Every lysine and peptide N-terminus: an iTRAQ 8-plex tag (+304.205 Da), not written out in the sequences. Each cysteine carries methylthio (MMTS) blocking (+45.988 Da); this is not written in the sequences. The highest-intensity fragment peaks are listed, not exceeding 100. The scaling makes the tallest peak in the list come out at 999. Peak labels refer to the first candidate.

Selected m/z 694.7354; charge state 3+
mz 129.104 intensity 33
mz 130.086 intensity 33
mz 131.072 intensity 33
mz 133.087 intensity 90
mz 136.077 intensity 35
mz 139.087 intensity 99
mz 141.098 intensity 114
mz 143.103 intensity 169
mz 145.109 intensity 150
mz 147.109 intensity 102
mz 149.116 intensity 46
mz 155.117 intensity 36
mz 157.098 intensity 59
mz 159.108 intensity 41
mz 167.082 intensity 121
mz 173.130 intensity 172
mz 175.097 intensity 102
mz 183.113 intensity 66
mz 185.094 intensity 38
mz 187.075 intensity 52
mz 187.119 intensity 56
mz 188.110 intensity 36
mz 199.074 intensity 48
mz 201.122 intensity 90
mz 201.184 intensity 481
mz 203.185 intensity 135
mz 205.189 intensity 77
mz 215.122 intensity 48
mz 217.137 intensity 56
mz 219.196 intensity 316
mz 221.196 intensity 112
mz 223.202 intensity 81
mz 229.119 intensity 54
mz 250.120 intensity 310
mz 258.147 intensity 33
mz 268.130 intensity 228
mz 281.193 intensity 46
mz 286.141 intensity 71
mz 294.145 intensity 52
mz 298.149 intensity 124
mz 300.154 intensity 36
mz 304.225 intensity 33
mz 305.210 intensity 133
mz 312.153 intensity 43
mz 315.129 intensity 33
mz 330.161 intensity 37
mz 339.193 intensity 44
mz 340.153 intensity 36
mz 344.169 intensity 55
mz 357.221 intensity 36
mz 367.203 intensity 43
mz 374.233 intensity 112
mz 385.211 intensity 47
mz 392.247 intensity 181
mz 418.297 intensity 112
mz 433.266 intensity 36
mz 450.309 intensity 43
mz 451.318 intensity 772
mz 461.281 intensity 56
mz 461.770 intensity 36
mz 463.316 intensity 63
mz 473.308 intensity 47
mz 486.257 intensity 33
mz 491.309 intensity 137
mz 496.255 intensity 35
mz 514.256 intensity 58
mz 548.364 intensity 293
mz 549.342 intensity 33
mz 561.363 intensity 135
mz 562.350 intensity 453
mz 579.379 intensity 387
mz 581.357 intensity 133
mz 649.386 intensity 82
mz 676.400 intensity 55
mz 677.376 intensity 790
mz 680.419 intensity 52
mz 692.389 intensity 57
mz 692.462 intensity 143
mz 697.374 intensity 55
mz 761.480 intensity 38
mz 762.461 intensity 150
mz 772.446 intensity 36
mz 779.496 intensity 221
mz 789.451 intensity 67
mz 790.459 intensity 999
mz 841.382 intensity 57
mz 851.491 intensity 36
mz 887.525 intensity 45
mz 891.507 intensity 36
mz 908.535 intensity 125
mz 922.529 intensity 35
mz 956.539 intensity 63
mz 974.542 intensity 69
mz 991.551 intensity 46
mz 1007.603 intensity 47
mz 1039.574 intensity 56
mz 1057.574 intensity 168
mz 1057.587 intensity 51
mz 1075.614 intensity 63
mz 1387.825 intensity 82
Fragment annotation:
451.32	y1 +K
579.38	y2 +Q
692.46	y3 +L
779.50	y4 +S
908.54	y5 +E
1007.60	y6 +V
392.25	b1 +S
491.31	b2 +V
677.38	b4 +GE
790.46	b5 +L
887.53	b6 +P
974.54	b7 +S
1075.61	b8 +T
561.36	y2-H2O
562.35	y2-NH3
761.48	y4-H2O
762.46	y4-NH3
891.51	y5-NH3
1387.83	y10-H2O
473.31	b2-H2O
772.45	b5-H2O
956.54	b7-H2O
1057.59	b8-H2O
463.32	a2
649.39	a4
129.10	int VG-CO
157.10	int VG
167.08	int PS-H2O
173.13	int TV-CO
183.11	int TV-H2O
185.09	int PS
201.12	int TV
229.12	int VE
268.13	int VGE-H2O
286.14	int VGE
300.15	int GEL
385.21	int PSTV
305.21	whole tag
Peptide candidates:
* SVGELPSTVESLQK [near certain, 99%]
Modifications: only the fixed ones | Formula: C77[13C]14H156N22[15N]2O30 | Share of listed intensity explained: 55% | Backbone bonds with an ion: 12 of 13 | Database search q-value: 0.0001 | Protein: Cytoskeleton-associated protein 4 (CKAP4, Q07065) | Protein positions: 492-505 | Species: Homo sapiens

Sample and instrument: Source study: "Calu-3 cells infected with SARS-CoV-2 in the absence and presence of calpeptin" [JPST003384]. Organism of origin: Homo sapiens. Cell lysate proteins digested and fractionated (apparently cation exchange, CEX fractions); 85 min LC gradient on a TripleTOF 5600. Sample details: strain: Calu-3; material: cells. Proteins were cut into peptides with trypsin. The instrument used was TripleTOF 5600.